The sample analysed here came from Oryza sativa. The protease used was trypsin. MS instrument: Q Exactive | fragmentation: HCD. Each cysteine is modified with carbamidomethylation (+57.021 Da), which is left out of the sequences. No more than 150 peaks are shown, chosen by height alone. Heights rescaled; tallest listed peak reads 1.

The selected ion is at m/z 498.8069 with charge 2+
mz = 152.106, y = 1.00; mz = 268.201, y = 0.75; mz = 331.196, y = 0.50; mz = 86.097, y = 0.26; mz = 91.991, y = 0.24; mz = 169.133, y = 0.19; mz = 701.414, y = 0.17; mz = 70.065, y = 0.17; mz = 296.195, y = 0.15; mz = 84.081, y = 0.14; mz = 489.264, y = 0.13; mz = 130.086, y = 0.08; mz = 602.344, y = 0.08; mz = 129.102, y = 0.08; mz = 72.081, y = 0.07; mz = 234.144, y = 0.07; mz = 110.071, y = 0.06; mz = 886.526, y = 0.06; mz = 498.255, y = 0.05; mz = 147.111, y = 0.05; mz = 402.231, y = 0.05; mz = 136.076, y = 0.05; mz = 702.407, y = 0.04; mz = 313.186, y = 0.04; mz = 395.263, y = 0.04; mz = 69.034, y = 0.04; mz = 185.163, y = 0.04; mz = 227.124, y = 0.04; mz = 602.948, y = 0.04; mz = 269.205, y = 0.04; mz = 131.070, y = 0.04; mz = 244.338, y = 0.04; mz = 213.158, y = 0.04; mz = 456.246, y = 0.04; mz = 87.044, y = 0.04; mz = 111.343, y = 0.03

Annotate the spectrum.
268.201: a2+
331.196: y3+
86.097: imm L/I
169.133: a1+
701.414: y7+
70.065: imm P
296.195: b2+
84.081: imm K-NH3
489.264: y5+
130.086: y1-NH3+
602.344: y6+
129.102: y1-H2O+
72.081: imm V
234.144: y2+
147.111: y1+
402.231: y4+
313.186: y3-H2O+
395.263: b3+
185.163: int VI-CO
269.205: a2+ isotope
213.158: int VI

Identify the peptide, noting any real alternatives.
K[+68.0262]VVISAPSK, 99%

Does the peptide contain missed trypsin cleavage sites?
Count: 0.

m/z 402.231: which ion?
Ion y4+ is the peak at m/z 402.231: the last 4 residues (APSK), charge 1+.

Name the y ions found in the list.
y1, y2, y3, y4, y5, y6 and y7.